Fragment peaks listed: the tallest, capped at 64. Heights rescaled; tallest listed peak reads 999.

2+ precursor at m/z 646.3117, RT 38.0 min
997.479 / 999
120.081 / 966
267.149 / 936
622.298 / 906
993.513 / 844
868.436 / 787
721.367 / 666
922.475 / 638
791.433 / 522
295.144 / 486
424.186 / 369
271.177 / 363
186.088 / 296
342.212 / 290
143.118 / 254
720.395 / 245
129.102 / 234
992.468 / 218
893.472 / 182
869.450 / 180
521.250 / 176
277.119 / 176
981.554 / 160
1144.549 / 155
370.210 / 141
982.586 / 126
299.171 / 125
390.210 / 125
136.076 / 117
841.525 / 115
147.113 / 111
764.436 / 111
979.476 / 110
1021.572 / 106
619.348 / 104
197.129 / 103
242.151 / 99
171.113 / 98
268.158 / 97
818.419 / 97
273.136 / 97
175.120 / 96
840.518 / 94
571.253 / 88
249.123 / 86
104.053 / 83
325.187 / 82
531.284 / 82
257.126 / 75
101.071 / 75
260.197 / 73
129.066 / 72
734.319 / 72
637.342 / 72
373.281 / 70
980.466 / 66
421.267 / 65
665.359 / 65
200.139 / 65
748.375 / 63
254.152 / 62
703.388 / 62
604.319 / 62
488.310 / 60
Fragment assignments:
997.479 → y8
120.081 → Imm-F
267.149 → a2
622.298 → y5
868.436 → y7
721.367 → y6
295.144 → b2
424.186 → b3
521.250 → y4
277.119 → int. FE
1144.549 → y9
390.210 → y3
979.476 → y8-H2O
175.120 → y1
571.253 → b4
249.123 → int. FE-CO
104.053 → Imm-M
Peptide candidates:
1. FFEFVTMTNR	very strong, 99%
Formula: C60H86N14O16S
Calculated mass: 1290.6067 Da
Precursor error: +1.7 ppm
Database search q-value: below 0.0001
Protein's organism: Cellulophaga lytica
Stretches of unproven order: T8-N9

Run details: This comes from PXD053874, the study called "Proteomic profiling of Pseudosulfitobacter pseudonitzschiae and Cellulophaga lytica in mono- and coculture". Species listed for the study: Cellulophaga lytica and Pseudosulfitobacter pseudonitzschiae. Sample conditions: material: cells from agar colonies; medium: RMAR agar (1.2% agar). Enzyme used for proteolysis: trypsin. Fragmentation: HCD; instrument: Orbitrap Exploris 480.